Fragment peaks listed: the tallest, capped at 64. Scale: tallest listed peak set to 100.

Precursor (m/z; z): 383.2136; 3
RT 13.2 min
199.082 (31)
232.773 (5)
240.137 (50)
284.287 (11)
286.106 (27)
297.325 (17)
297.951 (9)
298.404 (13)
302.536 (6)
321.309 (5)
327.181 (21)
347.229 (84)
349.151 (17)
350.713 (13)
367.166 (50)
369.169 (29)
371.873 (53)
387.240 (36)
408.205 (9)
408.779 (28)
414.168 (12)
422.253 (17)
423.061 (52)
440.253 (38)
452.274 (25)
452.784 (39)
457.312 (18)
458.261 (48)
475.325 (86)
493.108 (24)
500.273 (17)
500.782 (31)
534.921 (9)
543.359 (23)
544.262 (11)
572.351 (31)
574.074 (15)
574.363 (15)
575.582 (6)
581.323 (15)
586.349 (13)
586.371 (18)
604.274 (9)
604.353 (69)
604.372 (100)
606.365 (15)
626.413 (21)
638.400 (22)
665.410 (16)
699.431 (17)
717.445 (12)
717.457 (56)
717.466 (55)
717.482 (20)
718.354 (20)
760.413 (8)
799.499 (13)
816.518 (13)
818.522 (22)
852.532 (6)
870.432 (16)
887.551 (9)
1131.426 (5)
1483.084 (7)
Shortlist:
1) EDSVIEKSLK	very high
Modified residues: none; Calculated monoisotopic mass: 1146.6132 Da; Precursor mass error: +5.0 ppm; Intensity explained: 31%; Protein: Mitochondrial proton/calcium exchanger protein (Letm1, Q9Z2I0); Measured neutral mass: 1146.619 Da; Order not shown by the fragments: E1-D2, S8-K10
Explained peaks: y3 at 347.229, y4 at 475.325, y5 at 604.372, y6 at 717.445, y7 at 816.518, y8++ at 452.274, b5 at 544.262, y4-H2O at 457.312, y5-H2O at 586.349, y6-H2O at 699.431, y6-NH3++ at 350.713, y7-NH3 at 799.499, y9-H2O++ at 500.782, b8-H2O at 870.432, internal IEKS at 458.261

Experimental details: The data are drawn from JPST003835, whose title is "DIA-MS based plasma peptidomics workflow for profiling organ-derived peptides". Origin (species): Mus musculus. Experimental condition: material: liver; extract: endogenous peptide extract. Digestion enzyme: none used. The instrument in this experiment was timsTOF HT.